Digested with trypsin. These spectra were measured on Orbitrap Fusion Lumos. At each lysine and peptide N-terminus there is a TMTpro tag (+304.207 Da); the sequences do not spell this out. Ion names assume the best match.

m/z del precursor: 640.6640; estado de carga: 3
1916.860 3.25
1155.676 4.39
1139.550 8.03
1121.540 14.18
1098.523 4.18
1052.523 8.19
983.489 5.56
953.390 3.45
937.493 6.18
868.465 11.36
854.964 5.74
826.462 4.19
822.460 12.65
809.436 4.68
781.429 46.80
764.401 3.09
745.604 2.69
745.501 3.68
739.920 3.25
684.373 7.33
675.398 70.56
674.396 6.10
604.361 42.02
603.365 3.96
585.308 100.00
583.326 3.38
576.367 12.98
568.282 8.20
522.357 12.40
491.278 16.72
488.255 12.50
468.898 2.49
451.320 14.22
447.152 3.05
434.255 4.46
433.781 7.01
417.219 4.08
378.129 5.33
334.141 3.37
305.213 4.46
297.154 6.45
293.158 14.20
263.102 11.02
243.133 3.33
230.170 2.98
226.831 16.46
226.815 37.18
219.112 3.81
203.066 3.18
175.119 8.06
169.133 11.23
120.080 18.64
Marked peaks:
| m/z | ion |
|---|---|
| 175.119 | y1 |
| 417.219 | y3 |
| 488.255 | y4 |
| 585.308 | y5 |
| 293.158 | y5++ |
| 684.373 | y6 |
| 781.429 | y7 |
| 868.465 | y8 |
| 983.489 | y9 |
| 1098.523 | y10 |
| 434.255 | b1 |
| 491.278 | b2 |
| 604.361 | b3 |
| 675.398 | b4 |
| 822.460 | b5 |
| 937.493 | b6 |
| 1052.523 | b7 |
| 1139.550 | b8 |
| 568.282 | y5-NH3 |
| 764.401 | y7-NH3 |
| 1121.540 | b8-H2O |
| 576.367 | a3 |
| 203.066 | internal DS |
| 219.112 | internal AF |
| 263.102 | internal FD |
| 297.154 | internal PAQ |
| 334.141 | internal AFD |
| 378.129 | internal FDD |
| 120.080 | imm. F |
| 305.213 | whole tag |
Best hit: T[Formyl]GIAFDDSPVPAQNR [probable]
Mods: formylation on T1
Calculated mass: 1918.9709 Da
Precursor mass error: -0.4 ppm
Cleavages seen: 13 of 14
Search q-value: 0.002
Measured neutral mass: 1918.970 Da
Order taken from the database: Q13-N14